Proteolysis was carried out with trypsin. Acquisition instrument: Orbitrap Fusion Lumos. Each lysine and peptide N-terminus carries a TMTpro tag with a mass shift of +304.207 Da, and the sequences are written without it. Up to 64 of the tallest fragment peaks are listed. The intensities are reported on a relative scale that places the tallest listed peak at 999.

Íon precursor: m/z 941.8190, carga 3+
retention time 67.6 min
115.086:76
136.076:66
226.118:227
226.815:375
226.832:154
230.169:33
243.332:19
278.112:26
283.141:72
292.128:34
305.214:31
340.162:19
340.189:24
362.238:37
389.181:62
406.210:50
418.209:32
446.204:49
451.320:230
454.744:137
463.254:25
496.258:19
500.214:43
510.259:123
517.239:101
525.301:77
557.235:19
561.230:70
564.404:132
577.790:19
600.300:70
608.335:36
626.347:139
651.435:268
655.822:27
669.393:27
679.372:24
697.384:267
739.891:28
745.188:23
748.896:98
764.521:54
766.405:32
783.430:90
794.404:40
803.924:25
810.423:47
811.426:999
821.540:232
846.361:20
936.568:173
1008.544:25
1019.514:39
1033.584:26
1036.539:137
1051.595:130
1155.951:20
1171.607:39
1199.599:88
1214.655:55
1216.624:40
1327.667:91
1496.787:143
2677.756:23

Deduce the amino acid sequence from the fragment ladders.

With a charge of 3+, the precursor at m/z 941.8190 amounts to 2822.435 Da as a neutral molecule.

With water plus a proton (19.018) as the starting point, the y ladder from the C-terminus reads:
y1 451.320: +432.302 = K(+304.21)
y2 564.404: +113.084 = L/I
y3 651.435: +87.031 = S
y4 764.521: +113.086 = L/I
y5 821.540: +57.019 = G
y6 936.568: +115.028 = possibly D
y7 1051.595: +115.027 = D
y8 1214.655: +163.060 = Y
y(n) 1496.787: +282.132 = a gap, not read here
Delta mass, final y ion to intact peptide (MH+): 1326.66 = a gap, not read here

b ladder as read from the N-terminus, with a proton (1.007) as the base:
b1 362.238: +361.231 = G with the terminal +304.21
b2 525.301: +163.063 = Y
b3 626.347: +101.046 = T
b4 697.384: +71.037 = A
b5 811.426: +114.042 = N
b7 1036.539: +225.113 = a mass that would fit P + Q
b8 1199.599: +163.060 = Y
b9 1327.667: +128.068 = Q

These singly charged ions give only part of the sequence: GYTAN{225.113}YQ{282.132}YD{115.028}GLSLK. Leu and Ile weigh the same, so both are written L.

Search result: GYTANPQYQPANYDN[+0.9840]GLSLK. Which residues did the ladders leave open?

Gap 225.113 -> PQ (225.111)
Gap 282.132 -> PAN (282.133)
Gap 115.028 -> N[+0.9840] (115.027)
Calculated mass 2822.437 Da; observed 2822.435 Da.

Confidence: 0.99
What each peak is:
m/z 136.076: imm Y
m/z 226.118: internal PQ
m/z 278.112: internal NY
m/z 283.141: internal ANP
m/z 292.128: internal QY
m/z 305.214: whole tag
m/z 340.162: internal NPQ
m/z 362.238: b1
m/z 389.181: internal PQY
m/z 446.204: internal PANY
m/z 451.320: y1
m/z 517.239: internal PQYQ
m/z 525.301: b2
m/z 561.230: internal PANYD
m/z 564.404: y2
m/z 608.335: b3-H2O
m/z 626.347: b3
m/z 651.435: y3
m/z 669.393: a4
m/z 679.372: b4-H2O
m/z 697.384: b4
m/z 739.891: y11-H2O++
m/z 748.896: y11++
m/z 764.521: y4
m/z 783.430: a5
m/z 794.404: b5-NH3
m/z 803.924: y12-H2O++
m/z 811.426: b5
m/z 821.540: y5
m/z 936.568: y6
m/z 1008.544: a7
m/z 1019.514: b7-NH3
m/z 1033.584: y7-H2O
m/z 1036.539: b7
m/z 1051.595: y7
m/z 1171.607: a8
m/z 1199.599: b8
m/z 1214.655: y8
m/z 1327.667: b9
m/z 1496.787: y11